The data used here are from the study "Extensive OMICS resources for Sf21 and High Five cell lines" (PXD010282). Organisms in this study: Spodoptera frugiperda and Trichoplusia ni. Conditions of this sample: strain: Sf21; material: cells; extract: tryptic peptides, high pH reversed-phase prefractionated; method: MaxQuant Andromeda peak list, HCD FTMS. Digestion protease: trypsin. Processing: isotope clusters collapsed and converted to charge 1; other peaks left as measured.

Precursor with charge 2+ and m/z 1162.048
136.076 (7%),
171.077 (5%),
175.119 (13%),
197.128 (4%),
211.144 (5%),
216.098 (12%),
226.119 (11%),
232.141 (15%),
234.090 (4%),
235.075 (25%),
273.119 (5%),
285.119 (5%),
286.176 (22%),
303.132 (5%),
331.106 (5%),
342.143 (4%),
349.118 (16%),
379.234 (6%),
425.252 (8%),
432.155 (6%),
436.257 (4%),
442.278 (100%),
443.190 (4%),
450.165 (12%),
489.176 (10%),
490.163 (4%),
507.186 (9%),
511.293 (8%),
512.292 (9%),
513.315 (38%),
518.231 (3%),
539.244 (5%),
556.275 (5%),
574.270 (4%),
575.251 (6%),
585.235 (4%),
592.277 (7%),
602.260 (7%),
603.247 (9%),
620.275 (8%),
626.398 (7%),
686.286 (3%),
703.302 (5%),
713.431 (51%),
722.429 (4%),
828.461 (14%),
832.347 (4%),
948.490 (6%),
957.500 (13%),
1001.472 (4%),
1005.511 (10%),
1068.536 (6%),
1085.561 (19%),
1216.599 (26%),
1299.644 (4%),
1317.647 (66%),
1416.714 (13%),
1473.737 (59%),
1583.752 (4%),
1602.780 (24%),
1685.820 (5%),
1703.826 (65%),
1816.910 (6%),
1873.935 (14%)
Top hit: M(ox)SNTGITEGVTMQEDSLAPLGR (confident)
Mods: oxidation on M1 | Formula: C94H159N27O37S2 | Bonds covered: 19 of 21 | Protein: Condensin complex subunit 3 isoform X1 (LOC118274883, A0A9R0DT66) | Species: Spodoptera frugiperda | Observed mass: 2322.081 Da | Residues whose order the peaks leave open: M1-S2, P19-L20
Peak labels:
- b2-CH4SO, 171.08
- y1, 175.12
- PL internal, 211.14
- NT internal, 216.10
- y2, 232.14
- b2, 235.08
- NTG internal, 273.12
- b3-CH4SO, 285.12
- SNT internal, 303.13
- b3-H2O, 331.11
- b3, 349.12
- y4-NH3, 425.25
- b4-H2O, 432.16
- y4, 442.28
- b5-CH4SO, 443.19
- b4, 450.17
- b5-H2O, 489.18
- b5-NH3, 490.16
- b5, 507.19
- y5, 513.32
- b6-CH4SO, 556.28
- a6, 592.28
- b6-H2O, 602.26
- b6-NH3, 603.25
- b6, 620.28
- y6, 626.40
- b7-H2O, 703.30
- y7, 713.43
- y8, 828.46
- b8-H2O, 832.35
- y9, 957.50
- y10-NH3, 1068.54
- y10, 1085.56
- y11, 1216.60
- y12-H2O, 1299.64
- y12, 1317.65
- y13, 1416.71
- y14, 1473.74
- y15, 1602.78
- y16-H2O, 1685.82
- y16, 1703.83
- y17, 1816.91
- y18, 1873.94